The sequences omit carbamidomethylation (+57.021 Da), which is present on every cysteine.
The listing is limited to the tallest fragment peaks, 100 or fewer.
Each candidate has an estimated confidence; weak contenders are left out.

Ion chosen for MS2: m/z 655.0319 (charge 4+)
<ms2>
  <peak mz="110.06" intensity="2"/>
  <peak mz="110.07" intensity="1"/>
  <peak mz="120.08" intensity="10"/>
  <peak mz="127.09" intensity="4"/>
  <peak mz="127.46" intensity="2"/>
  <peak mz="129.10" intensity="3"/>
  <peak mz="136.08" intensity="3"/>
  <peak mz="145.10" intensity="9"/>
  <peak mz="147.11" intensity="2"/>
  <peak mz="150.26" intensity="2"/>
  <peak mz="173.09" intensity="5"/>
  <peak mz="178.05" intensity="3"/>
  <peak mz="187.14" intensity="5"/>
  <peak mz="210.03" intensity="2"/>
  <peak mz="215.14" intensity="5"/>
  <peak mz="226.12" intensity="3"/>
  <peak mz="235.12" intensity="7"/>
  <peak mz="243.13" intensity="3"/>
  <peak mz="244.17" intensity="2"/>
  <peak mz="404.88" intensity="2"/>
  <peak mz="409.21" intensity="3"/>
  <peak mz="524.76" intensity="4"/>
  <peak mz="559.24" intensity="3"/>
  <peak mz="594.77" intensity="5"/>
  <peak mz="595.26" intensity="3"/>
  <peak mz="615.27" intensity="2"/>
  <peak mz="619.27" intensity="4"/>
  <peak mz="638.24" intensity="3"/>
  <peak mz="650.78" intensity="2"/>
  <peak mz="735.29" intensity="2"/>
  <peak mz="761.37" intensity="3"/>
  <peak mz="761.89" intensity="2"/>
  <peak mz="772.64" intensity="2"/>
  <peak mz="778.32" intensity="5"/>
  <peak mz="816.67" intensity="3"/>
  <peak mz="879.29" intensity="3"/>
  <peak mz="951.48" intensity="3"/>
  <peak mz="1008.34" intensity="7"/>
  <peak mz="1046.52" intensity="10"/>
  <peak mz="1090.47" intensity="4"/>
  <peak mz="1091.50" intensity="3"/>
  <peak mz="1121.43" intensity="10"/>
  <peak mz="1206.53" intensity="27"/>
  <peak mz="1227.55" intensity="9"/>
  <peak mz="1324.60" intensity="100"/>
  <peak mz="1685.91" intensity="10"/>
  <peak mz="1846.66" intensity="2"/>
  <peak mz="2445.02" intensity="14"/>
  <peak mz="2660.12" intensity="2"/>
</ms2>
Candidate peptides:
#1 ATLEECCAKDDPHACYSTVFDK, strong
Modifications: only the fixed ones | Molecular formula: C109H165N29O40S3 | Calculated mass: 2616.0931 Da | Mass error: +2.1 ppm | Explained intensity: 58% | Backbone bonds with an ion: 6 of 21 | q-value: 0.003 | Observed mass: 2616.098 Da | Stretches of unproven order: A1-T2, L3-D11, A14-V19, F20-D21
Explained peaks: 1324.60 y11; 2445.02 y20; 120.08 Imm-F; 1227.55 y10; 145.10 a2; 235.12 internal PH; 173.09 b2; 215.14 internal TL; 187.14 internal TL-28; 1090.47 y9; 129.10 y1-18; 243.13 internal LE; 638.24 b11-18^2+; 136.08 Imm-Y; 409.21 y3; 147.11 y1; 650.78 precursor-17^4+; 110.07 Imm-H

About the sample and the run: Sample species: Homo sapiens. Digest: trypsin. Analysis was carried out on LTQ Orbitrap Elite. The software merged each recognised isotope cluster into one peak at charge 1.